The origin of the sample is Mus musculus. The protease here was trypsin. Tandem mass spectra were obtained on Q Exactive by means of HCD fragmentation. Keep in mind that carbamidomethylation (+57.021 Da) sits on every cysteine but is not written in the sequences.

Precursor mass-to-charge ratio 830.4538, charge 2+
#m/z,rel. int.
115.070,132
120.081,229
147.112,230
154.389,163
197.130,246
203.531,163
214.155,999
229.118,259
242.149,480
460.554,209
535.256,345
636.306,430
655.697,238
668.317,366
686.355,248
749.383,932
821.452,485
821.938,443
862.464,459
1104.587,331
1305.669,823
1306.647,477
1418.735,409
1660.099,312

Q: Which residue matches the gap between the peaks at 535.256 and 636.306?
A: Spacing 101.050 -> threonine (T), residue mass 101.048.

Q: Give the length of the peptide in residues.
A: The peptide is 14 residues long.

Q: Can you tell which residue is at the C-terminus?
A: K (lysine).

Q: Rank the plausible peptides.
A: QLLSNELLLTQMEK (99%)

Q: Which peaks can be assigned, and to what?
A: 147.112 [y1] | 535.256 [y4] | 636.306 [y5] | 749.383 [y6] | 862.464 [y7] | 1104.587 [y9] | 1305.669 [y11] | 1418.735 [y12] | 242.149 [b2] | 668.317 [b6-NH3] | 214.155 [a2] | 821.452 [precursor-H2O^2] | 821.938 [precursor-NH3^2]

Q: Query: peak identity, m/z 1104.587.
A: m/z 1104.587 is y9: the last 9 residues (ELLLTQMEK), charge 1+.

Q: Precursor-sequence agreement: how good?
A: Expected m/z 830.4529; deviation +1.0 ppm.

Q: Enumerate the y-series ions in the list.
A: y1, y4, y5, y6, y7, y9, y11 and y12.

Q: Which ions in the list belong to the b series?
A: b2.